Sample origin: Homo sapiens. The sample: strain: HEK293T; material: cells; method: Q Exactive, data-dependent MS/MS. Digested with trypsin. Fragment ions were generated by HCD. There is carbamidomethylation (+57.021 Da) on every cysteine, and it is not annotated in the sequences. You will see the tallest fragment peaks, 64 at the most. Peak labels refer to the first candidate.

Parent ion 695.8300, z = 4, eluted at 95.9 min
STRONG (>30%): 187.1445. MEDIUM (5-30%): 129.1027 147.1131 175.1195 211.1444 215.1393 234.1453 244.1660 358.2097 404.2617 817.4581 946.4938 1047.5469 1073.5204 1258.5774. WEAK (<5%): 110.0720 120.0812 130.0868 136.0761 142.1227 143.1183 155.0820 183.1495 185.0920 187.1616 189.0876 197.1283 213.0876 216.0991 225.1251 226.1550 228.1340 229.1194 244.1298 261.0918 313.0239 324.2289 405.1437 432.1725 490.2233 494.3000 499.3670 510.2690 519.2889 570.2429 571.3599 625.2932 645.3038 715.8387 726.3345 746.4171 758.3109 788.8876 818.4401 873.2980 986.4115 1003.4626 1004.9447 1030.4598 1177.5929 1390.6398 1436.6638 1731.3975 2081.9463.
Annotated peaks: 147.11 -> y1, 404.26 -> y3, 519.29 -> y4, 746.42 -> y6, 817.46 -> y7, 946.49 -> y8, 1047.55 -> y9, 1436.66 -> y12, 1003.46 -> y18++, 215.14 -> b2, 129.10 -> y1-H2O, 130.09 -> y1-NH3, 197.13 -> b2-H2O, 187.14 -> a2, 185.09 -> internal PS, 189.09 -> internal TS, 226.16 -> internal KP, 228.13 -> internal NL, 229.12 -> internal VE, 244.13 -> internal DK, 261.09 -> internal EM
Possible peptides:
1) TITSQ[+0.9840]DKPSGNDVEMETEANLDTRK: leaning, 70%
2) TITSQDKPSGNDVEMETEANLDTRK isolated at M+1: doubtful, 10%
3) TITSQDKPSGN[+0.9840]DVEMETEANLDTRK: doubtful, 5%
Measured neutral mass: 2779.291 Da